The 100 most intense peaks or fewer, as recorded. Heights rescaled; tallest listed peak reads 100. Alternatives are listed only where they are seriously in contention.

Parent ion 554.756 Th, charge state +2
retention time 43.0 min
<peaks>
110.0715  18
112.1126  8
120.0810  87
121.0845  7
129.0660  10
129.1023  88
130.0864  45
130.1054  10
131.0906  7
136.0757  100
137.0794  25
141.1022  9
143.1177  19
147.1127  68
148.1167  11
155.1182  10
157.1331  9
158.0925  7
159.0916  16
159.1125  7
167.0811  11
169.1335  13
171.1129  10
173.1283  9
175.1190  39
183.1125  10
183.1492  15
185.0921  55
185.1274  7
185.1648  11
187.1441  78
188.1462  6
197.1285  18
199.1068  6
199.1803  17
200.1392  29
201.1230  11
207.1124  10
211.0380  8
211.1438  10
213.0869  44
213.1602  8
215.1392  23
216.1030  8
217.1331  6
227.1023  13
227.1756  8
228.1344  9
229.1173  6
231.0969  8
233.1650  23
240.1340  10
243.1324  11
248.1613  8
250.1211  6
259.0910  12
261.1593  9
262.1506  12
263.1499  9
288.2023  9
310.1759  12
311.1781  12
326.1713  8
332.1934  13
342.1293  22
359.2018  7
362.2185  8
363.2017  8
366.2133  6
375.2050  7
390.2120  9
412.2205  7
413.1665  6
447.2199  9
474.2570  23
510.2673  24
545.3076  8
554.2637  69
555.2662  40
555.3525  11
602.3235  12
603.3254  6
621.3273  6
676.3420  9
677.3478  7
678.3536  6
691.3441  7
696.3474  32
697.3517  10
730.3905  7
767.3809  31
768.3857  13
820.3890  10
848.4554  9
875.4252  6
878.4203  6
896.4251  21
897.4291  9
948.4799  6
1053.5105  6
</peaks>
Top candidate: [+26.0157]-DAEAWFTSR, probability 85% / another sequence or form, probability 15%
PTMs: an acetaldehyde adduct on the N-terminus | Monoisotopic mass: 1107.4985 Da | Bond coverage: 7 of 8 | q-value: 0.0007 | Protein: Keratin, type I cytoskeletal 19 (KRT19, P08727) | Observed mass: 1107.497 Da | Order not fixed by the main ion series: D1-A2
Peaks accounted for: 120.0810 -> immonium F | 121.0845 -> immonium F iso1 | 158.0925 -> y1-NH3+ | 159.0916 -> immonium W | 175.1190 -> y1+ | 185.0921 -> a2+ | 213.0869 -> b2+ | 262.1506 -> y2+ | 342.1293 -> b3+ | 363.2017 -> y3+ | 413.1665 -> b4+ | 510.2673 -> y4+ | 696.3474 -> y5+ | 697.3517 -> y5+ iso1 | 767.3809 -> y6+ | 768.3857 -> y6+ iso1 | 878.4203 -> y7-H2O+ | 896.4251 -> y7+ | 897.4291 -> y7+ iso1

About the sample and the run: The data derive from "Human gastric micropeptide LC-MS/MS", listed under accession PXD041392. Sample from Homo sapiens. Tissue or cells lysed in urea/thiourea/CHAPS buffer, sequential ultrafiltration (30, 10, 3 kDa); 3–10 kDa and <3 kDa fractions trypsin digested; nano C18 LC, data-dependent MS/MS on Orbitrap, Mascot search against ORF library. Recorded for this sample: extract: 3-10 kDa ultrafiltration fraction. The proteins underwent trypsin digestion. Acquired on Orbitrap Fusion Lumos with HCD.